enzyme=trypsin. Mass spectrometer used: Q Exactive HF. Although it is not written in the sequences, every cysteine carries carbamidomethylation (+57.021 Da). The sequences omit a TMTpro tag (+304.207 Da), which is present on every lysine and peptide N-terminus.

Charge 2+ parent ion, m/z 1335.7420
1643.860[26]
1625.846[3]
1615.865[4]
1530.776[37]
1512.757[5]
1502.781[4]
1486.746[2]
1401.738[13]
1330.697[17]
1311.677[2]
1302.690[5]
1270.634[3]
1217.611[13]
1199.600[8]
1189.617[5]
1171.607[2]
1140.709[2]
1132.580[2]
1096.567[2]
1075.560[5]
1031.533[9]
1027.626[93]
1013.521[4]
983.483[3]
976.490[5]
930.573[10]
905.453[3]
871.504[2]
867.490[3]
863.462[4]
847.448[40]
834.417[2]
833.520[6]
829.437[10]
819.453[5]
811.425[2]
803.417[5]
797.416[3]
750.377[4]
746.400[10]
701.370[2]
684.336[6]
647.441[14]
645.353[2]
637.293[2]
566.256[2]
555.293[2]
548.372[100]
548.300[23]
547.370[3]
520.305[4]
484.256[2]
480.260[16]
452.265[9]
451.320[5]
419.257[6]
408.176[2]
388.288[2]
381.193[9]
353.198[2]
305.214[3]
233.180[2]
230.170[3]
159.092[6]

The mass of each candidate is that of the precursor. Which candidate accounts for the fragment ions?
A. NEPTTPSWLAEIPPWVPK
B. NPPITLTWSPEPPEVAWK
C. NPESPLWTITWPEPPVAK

Best fit: A
Series b and y, matched ions: 18 for A, 2 for B and 4 for C.

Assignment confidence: 0.99
Assigned peaks:
| m/z | ion |
|---|---|
| 548.37 | y2+ |
| 1027.63 | y6+ |
| 847.45 | b5+ |
| 1530.78 | b11+ |
| 1643.86 | b12+ |
| 548.30 | b2+ |
| 1330.70 | b9+ |
| 480.26 | internal PPWV |
| 647.44 | y3+ |
| 1217.61 | b8+ |
| 1401.74 | b10+ |
| 829.44 | b5-H2O+ |
| 930.57 | y5+ |
| 746.40 | b4+ |
| 1031.53 | b7+ |
| 381.19 | internal PPW |
| 1199.60 | b8-H2O+ |
| 159.09 | imm. W |
| 419.26 | b1+ |
| 684.34 | internal PSWLAE |
| 833.52 | y4+ |
| 1189.62 | a8+ |
| 819.45 | a5+ |
| 451.32 | y1+ |
| 1512.76 | b11-H2O+ |
| 520.31 | a2+ |
| 1013.52 | b7-H2O+ |
| 1615.87 | a12+ |
| 1502.78 | a11+ |
| 305.21 | tag ion |
| 1625.85 | b12-H2O+ |
| 1140.71 | y7+ |
| 645.35 | b3+ |
| 555.29 | internal PSWLA |
| 484.26 | internal PSWL |